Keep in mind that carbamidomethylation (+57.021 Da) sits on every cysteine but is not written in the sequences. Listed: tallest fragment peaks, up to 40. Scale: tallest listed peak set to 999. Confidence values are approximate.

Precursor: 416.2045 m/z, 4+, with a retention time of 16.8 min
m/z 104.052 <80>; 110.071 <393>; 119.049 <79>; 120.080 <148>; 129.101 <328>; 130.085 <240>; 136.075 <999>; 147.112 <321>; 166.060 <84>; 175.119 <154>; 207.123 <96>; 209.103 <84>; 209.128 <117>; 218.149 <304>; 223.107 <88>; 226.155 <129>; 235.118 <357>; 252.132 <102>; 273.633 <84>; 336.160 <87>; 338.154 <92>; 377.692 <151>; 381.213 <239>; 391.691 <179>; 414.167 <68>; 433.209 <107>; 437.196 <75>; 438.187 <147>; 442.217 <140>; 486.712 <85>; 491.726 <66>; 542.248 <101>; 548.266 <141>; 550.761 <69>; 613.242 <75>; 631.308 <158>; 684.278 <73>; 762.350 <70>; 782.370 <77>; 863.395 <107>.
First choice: KPHAMPHTMSYYAK
P(correct): 0.99
PTMs: none; Calculated monoisotopic mass: 1660.7854 Da; Precursor mass error: +2.1 ppm; Matched intensity: 74%; Bonds covered: 7 of 13; Source protein: Phosphate carrier, putative (TGME49_278990, A0A125YTR3); Residues: 175-188; Measured neutral mass: 1660.789 Da; Stretches of unproven order: K1-P2, H3-H7, S10-Y11
Peaks accounted for:
m/z 104.052 <80> immonium M; 110.071 <393> immonium H; 119.049 <79> ?; 120.080 <148> ?; 129.101 <328> y1-H2O+; 130.085 <240> y1-NH3+; 136.075 <999> immonium Y; 147.112 <321> y1+; 166.060 <84> ?; 175.119 <154> ?; 207.123 <96> internal-PH-CO; 209.103 <84> internal-HA; 209.128 <117> b2-NH3+; 218.149 <304> y2+; 223.107 <88> ?; 226.155 <129> b2+; 235.118 <357> internal-PH; 252.132 <102> ?; 273.633 <84> ?; 336.160 <87> ?; 338.154 <92> ?; 377.692 <151> ?; 381.213 <239> y3+; 391.691 <179> b7-NH3++; 414.167 <68> internal-SYY; 433.209 <107> ?; 437.196 <75> internal-PHAM; 438.187 <147> ?; 442.217 <140> b8-NH3++; 486.712 <85> ?; 491.726 <66> y8-H2O++; 542.248 <101> ?; 548.266 <141> b5-NH3+; 550.761 <69> b10-H2O++; 613.242 <75> ?; 631.308 <158> y5+; 684.278 <73> ?; 762.350 <70> y6+; 782.370 <77> b7-NH3+; 863.395 <107> y7+.

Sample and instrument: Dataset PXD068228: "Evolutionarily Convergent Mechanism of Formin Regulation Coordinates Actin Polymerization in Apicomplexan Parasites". Species: Toxoplasma gondii ME49. Sample conditions: strain: ME49; extract: in-gel tryptic digest. Protease for the digest: trypsin. Instrument of acquisition: Orbitrap Eclipse.